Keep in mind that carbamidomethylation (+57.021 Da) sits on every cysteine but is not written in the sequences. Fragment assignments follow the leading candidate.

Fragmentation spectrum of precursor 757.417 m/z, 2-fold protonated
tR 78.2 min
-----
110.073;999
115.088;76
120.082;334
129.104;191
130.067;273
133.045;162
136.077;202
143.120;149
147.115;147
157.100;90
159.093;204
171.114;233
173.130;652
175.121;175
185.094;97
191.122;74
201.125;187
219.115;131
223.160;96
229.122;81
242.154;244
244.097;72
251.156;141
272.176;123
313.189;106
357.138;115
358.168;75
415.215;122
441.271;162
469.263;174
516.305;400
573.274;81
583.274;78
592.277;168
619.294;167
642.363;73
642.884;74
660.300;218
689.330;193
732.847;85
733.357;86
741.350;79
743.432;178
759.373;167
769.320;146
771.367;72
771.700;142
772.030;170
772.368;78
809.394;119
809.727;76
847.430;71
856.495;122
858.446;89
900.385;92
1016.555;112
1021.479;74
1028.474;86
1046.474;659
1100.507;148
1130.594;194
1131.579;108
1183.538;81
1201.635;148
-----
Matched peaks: 175.121: y(1) | 516.305: y(4) | 743.432: y(6) | 1016.555: y(8) | 1130.594: y(9) | 1201.635: y(10) | 171.114: b(2) | 242.154: b(3) | 313.189: b(4) | 143.120: a(2) | 133.045: imm(C(cam))
Call: AVAAANCINIPLMR, probability 99%
Chemical formula: C64H112N20O18S2; Monoisotopic mass: 1512.7905 Da; Intensity explained: 20%; Backbone bonds with an ion: 8 of 13; Peptide ends: one end was not made by the enzyme; Order taken from the database: A1-V2, C7-I8, N9-I10, P11-M13

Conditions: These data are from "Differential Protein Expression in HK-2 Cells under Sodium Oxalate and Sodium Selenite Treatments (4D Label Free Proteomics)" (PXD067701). The sample was sourced from Homo sapiens. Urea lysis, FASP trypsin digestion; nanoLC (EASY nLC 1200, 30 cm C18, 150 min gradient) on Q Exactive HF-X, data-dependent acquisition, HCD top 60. Recorded for this sample: strain: HK-2; material: cells. Cleavage enzyme: trypsin. Dissociation method: HCD.